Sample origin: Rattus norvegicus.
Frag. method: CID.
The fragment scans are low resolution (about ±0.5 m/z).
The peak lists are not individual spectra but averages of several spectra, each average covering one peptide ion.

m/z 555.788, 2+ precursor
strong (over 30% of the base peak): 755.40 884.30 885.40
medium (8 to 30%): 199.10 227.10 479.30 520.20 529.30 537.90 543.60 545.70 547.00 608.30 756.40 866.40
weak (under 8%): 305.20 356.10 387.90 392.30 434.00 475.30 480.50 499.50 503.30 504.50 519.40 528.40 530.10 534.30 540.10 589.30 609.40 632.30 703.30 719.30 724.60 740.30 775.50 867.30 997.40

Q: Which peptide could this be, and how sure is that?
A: LLEFESSSAK [confident, 99%]

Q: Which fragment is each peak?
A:
y3 305.20
y4 392.30
y5 479.30
y6 608.30
y7 755.40
y8 884.30
y9 997.40
y9 2+ 499.50
b2 227.10
b3 356.10
b4 503.30
b5 632.30
b6 719.30
y8-H2O 866.40
a2 199.10
a4 475.30
precursor-H2O 2+ 547.00
y6 iso1 609.40
y7 iso1 756.40
y8 iso1 885.40

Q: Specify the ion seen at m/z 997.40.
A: The peak at m/z 997.40 is y9: the last 9 residues (LEFESSSAK), charge 1+.

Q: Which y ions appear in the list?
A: y3, y4, y5, y6, y7, y8 and y9.

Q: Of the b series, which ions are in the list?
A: b2, b3, b4, b5 and b6.

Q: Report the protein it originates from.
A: Peroxisomal 2,4-dienoyl-CoA reductase [(3E)-enoyl-CoA-producing] (Decr2, Q9Z2M4), residues 282 to 291.